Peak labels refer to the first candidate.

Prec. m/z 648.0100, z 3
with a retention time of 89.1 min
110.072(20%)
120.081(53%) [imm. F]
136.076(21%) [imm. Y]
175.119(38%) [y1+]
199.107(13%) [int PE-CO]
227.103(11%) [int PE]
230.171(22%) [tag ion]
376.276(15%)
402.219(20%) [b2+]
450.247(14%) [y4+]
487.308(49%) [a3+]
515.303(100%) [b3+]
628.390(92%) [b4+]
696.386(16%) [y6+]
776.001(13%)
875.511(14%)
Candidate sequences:
- (tmt)-DGLLPEQTYFVGFAR: 0.90
Formula: C88[13C]4H137N20[15N]O25 | Precursor error: -6.0 ppm | Share of listed intensity explained: 88% | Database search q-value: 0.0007 | Protein match: Glucose-6-phosphate 1-dehydrogenase (g6pd, A0A8M2B959) | Protein positions: 77-91 | Taxon: Danio rerio | Measured neutral mass: 1941.008 Da | Order taken from the database: D1-G2, P5-Y9, F10-V11, G12-A14

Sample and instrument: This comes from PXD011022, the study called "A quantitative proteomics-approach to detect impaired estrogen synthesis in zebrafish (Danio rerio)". Material from Danio rerio was analysed. The sample: material: liver; time: 21 days exposure. The protease here was trypsin. Acquisition was done on Q Exactive.